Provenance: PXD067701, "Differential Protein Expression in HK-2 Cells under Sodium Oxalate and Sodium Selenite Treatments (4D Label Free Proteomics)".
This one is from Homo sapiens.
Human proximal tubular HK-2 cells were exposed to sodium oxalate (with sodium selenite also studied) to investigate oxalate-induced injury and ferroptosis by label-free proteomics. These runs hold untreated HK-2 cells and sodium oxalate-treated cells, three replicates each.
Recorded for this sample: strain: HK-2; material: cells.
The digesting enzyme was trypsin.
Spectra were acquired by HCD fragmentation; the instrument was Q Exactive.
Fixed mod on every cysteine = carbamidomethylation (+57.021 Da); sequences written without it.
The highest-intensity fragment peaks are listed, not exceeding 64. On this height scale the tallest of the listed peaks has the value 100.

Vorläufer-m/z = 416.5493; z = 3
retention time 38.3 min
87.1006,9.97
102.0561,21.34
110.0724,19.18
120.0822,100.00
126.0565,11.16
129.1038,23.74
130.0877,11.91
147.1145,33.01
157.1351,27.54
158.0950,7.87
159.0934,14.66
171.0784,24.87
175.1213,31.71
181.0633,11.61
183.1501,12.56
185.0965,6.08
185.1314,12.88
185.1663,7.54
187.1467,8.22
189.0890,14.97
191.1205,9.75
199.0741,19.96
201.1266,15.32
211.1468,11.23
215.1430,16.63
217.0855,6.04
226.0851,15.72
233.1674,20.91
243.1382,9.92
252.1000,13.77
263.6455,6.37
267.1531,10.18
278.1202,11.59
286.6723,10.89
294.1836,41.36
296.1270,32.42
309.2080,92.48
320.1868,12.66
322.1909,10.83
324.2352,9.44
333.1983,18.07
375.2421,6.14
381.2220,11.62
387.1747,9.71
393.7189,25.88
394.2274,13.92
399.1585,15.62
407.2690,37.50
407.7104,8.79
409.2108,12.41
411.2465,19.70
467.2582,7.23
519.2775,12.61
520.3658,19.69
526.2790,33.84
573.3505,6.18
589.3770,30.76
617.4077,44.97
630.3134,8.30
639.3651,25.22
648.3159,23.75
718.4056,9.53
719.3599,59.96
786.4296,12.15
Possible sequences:
* ENAFFLDHVR [0.99]
PTMs: none | Monoisotopic mass: 1246.6095 Da | Intensity explained: 28% | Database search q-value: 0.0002 | Organism: Homo sapiens | Precursor neutral mass: 1246.626 Da | Peptide ends: one end was not made by the enzyme
What each peak is: {"immonium F": 120.08, "y4": 526.28, "y1": 175.12, "y6++": 393.72, "y5": 639.37, "a1": 102.06, "y3": 411.25, "immonium H": 110.07, "b2-H2O": 226.09, "y3-NH3": 394.23, "y5++": 320.19, "y6": 786.43, "y1-NH3": 158.10, "y7++": 467.26, "y4++": 263.65}